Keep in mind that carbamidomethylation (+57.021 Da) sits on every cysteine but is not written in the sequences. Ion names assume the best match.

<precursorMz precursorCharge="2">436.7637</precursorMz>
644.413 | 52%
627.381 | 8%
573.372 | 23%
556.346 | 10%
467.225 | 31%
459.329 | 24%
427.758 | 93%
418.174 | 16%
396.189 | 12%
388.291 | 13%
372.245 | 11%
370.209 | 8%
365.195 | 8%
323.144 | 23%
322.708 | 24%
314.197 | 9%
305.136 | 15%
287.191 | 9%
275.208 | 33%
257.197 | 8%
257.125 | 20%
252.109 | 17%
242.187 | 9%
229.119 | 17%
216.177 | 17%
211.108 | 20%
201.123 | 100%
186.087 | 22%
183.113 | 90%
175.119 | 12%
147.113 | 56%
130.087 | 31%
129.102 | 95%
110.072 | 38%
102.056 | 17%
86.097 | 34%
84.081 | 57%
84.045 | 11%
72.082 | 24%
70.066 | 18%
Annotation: 72.082 imm. V; 84.045 imm. E-H2O; 84.081 imm. K-NH3; 86.097 imm. L/I; 102.056 a1+; 129.102 y1-H2O+; 130.087 y1-NH3+; 147.113 y1+; 186.087 internal-AN; 201.123 a2+; 211.108 b2-H2O+; 229.119 b2+; 242.187 internal-IK; 257.125 internal-ANA; 257.197 y2-H2O+; 275.208 y2+; 287.191 y5++; 314.197 y6-NH3++; 322.708 y6++; 370.209 internal-ANAI; 372.245 y7++; 388.291 y3+; 396.189 b4-H2O+; 427.758 p-H2O++; 459.329 y4+; 467.225 b5-H2O+; 556.346 y5-NH3+; 573.372 y5+; 627.381 y6-NH3+; 644.413 y6+
Match: EVANAIKK (0.99)
Chemical formula: C38H69N11O12 | Calculated monoisotopic mass: 871.5127 Da | Mass error: +0.1 ppm | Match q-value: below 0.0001 | Protein match: Small ribosomal subunit protein uS5 (QR46_1976, A0A132NV98) | Protein positions: 129-136 | Neutral mass: 871.513 Da

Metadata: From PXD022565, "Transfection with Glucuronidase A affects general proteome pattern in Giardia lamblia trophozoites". Origin (species): Giardia duodenalis assemblage B. Sample conditions: strain: WBC6; material: trophozoites; genotype: wild type (untransfected); medium: modified TYI-S-33. Enzymatic digestion was performed using trypsin. Which instrument and fragmentation? Q Exactive HF and HCD.